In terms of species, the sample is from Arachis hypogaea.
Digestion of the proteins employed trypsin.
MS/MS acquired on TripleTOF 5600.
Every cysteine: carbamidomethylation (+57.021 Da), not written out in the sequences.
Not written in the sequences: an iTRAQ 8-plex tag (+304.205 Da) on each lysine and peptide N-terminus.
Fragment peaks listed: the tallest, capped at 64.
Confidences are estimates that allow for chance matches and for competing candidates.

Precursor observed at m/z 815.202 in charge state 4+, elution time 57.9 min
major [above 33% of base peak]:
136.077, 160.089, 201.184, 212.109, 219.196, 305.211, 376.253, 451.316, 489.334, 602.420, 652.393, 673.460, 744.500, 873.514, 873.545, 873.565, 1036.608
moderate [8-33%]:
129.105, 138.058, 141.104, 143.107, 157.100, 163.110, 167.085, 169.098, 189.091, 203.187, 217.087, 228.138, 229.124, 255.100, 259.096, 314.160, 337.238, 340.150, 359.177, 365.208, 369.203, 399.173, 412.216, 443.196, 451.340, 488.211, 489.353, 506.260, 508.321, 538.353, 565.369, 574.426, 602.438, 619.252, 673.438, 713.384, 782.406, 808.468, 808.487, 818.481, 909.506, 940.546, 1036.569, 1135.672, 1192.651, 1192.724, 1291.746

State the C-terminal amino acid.
K, lysine.

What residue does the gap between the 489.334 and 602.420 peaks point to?
The peaks are 113.086 apart, matching leucine or isoleucine (L/I) with residue mass 113.084.

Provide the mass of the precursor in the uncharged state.
3256.779 Da [(m/z − 1.00728) × 4].

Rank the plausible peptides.
- ALIAAEYVGVQVELAPNFEMGVSNK, near certain

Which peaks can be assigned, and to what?
136.077 (immonium Y), 376.253 (b1), 451.316 (y1), 489.334 (b2), 565.369 (y2), 574.426 (a3), 602.420 (b3), 652.393 (y3), 673.460 (b4), 744.500 (b5), 808.487 (y5), 873.545 (b6), 1036.608 (b7), 1135.672 (b8), 1291.746 (b10)

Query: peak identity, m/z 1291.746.
m/z 1291.746 represents b10, namely the first 10 residues (ALIAAEYVGV), charge 1+.